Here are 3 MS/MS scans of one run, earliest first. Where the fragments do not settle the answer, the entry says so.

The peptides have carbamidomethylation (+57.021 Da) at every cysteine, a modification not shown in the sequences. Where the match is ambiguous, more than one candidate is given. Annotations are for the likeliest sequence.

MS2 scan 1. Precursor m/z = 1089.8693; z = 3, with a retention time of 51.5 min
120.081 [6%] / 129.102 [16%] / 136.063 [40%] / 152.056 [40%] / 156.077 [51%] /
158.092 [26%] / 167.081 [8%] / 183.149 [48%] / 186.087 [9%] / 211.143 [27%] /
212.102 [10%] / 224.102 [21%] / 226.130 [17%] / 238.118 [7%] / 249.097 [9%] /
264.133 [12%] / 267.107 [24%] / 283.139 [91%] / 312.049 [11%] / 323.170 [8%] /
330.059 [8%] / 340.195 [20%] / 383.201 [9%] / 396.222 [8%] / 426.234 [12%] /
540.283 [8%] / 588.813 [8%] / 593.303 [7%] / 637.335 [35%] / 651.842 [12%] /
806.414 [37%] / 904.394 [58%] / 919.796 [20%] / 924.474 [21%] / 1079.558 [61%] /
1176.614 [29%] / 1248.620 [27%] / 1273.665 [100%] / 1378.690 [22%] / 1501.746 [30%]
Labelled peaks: [(156.077, "y1"), (383.201, "y3"), (1079.558, "y9"), (540.283, "y9^2+"), (1176.614, "y10"), (588.813, "y10^2+"), (1273.665, "y11"), (637.335, "y11^2+"), (186.087, "b2"), (283.139, "b3"), (396.222, "b4"), (267.107, "y2-17"), (158.092, "a2"), (183.149, "int. PL-28"), (211.143, "int. PL"), (212.102, "int. PN"), (323.170, "int. PPQ"), (340.195, "int. PNK"), (426.234, "int. PSLQ"), (120.081, "imm. F")]
Possible sequences:
1. NAPLPSLQNGPNTPNKPSS(ph)PPPPQQFVVQH - weak, 50%
2. NAPLPSLQNGPNT(ph)PNKPSSPPPPQQFVVQH - very weak, 20%
3. NAPLPSLQNGPNTPNKPS(ph)SPPPPQQFVVQH - very weak, 15%
4. NAPLPS(ph)LQNGPNTPNKPSSPPPPQQFVVQH - very weak, 5%
The site of the modification is ambiguous.

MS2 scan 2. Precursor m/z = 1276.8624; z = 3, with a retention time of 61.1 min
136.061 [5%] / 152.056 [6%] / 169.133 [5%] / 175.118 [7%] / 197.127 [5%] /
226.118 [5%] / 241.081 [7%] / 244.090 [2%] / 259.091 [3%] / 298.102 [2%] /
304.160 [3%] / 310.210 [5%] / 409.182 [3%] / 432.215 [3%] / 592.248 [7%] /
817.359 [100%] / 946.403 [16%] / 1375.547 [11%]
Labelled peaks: [(175.118, "y1"), (304.160, "y2"), (432.215, "y3"), (592.248, "y4"), (817.359, "y6"), (409.182, "y6^2+"), (946.403, "y7"), (1375.547, "y11"), (169.133, "int. PV-28"), (197.127, "int. PV"), (226.118, "int. PQ"), (241.081, "int. EE-18"), (244.090, "int. EN"), (259.091, "int. EE"), (310.210, "int. PVI")]
Possible sequences:
1. WT(ph)PVIVSNSVVSEEEEEEAEEGENEEPQCQER with an M+1 precursor - very weak, 25%
2. WTPVIVS(ph)NSVVSEEEEEEAEEGENEEPQCQER with an M+1 precursor - very weak, 10%
3. WTPVIVSNS(ph)VVSEEEEEEAEEGENEEPQCQER with an M+1 precursor - very weak, 10%
4. WTPVIVSNSVVS(ph)EEEEEEAEEGENEEPQCQER with an M+1 precursor - very weak, 10%
The site of the modification is ambiguous.

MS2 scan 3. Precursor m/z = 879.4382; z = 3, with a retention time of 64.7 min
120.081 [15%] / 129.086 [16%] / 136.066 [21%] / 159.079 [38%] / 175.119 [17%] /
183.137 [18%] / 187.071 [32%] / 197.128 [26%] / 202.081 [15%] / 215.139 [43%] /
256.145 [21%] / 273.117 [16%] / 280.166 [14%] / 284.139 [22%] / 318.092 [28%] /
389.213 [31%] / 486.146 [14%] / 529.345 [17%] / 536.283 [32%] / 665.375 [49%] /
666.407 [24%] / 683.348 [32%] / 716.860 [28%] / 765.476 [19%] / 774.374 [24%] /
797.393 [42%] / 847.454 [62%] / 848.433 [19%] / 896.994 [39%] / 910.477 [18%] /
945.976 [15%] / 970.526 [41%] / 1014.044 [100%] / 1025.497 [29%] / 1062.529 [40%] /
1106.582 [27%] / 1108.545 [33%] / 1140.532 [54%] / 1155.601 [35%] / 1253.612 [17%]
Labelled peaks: [(175.119, "y1"), (665.375, "y6"), (945.976, "y18^2+"), (1025.497, "y9-17"), (847.454, "y17-98^2+"), (896.994, "y18-98^2+"), (970.526, "y19-98^2+"), (1014.044, "y20-98^2+"), (1155.601, "y22-98^2+"), (1253.612, "y23-17^2+"), (120.081, "imm. F")]
Possible sequences:
1. IDPWSFVSAGPRPSPLPS(ph)PQPAPR - moderate, 70%
2. IDPWSFVSAGPRPS(ph)PLPSPQPAPR - very weak, 15%
The site of the modification is ambiguous.

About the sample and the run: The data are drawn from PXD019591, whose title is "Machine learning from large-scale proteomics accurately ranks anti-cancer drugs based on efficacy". Sample from Homo sapiens. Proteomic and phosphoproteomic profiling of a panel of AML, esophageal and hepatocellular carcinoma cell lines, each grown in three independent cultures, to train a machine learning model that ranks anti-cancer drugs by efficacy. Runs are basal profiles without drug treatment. Recorded for this sample: material: cancer cell line. Enzyme used for proteolysis: trypsin. For these measurements the instrument was Q Exactive Plus.